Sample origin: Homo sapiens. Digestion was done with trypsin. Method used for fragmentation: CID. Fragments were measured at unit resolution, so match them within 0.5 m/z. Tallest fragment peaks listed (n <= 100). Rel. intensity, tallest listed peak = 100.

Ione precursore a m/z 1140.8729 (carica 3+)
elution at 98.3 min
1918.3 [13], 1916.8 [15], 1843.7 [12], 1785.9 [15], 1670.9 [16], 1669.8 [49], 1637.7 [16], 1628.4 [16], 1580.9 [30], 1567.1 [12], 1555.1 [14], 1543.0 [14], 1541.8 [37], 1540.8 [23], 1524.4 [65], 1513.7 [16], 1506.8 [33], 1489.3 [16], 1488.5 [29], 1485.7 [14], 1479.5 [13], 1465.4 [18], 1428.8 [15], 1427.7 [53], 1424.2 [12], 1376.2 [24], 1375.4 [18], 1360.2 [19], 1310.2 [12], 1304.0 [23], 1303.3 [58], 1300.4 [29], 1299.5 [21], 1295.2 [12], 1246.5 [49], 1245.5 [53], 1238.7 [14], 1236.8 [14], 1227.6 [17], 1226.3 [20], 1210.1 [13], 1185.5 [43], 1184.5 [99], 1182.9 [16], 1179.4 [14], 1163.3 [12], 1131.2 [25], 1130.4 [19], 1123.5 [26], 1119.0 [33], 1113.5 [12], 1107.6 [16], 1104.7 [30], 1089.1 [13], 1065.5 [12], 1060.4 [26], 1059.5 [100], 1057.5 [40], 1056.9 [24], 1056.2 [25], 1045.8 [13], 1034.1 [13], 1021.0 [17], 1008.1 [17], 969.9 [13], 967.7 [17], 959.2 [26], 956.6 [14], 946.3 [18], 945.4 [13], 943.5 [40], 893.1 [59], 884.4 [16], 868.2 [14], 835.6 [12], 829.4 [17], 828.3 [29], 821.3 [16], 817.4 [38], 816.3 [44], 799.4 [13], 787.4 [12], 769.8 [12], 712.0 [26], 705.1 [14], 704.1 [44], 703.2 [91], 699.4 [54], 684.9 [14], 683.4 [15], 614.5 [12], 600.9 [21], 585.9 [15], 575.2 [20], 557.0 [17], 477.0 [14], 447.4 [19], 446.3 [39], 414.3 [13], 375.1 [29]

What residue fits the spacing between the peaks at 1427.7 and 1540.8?
The gap equals 113.1 and corresponds to leucine or isoleucine (L/I), which has a residue mass of 113.1.

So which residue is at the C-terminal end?
Arginine (R)

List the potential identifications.
[TMT6plex]-IDQIEDLQDQLEDMMEDANEIQEALSR (high, 99%)

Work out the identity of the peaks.
1059.5 (y9), 1184.5 (b8), 893.1 (b13++), 1303.3 (b20++), 699.4 (b4), 1427.7 (b10), 1245.5 (y11), 1669.8 (b12), 1246.5 (y11 iso1), 816.3 (y7), 1185.5 (b8 iso1), 943.5 (b6), 446.3 (y4), 1119.0 (y19++), 375.1 (y3), 1488.5 (b23++), 1060.4 (y9 iso1), 1540.8 (b11), 575.2 (y5), 1227.6 (y11-H2O), 1670.9 (b12 iso1), 1182.9 (y20++), 1428.8 (b10 iso1), 1238.7 (b19++), 799.4 (y7-NH3), 945.4 (y8)

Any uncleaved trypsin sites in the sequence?
No missed cleavages.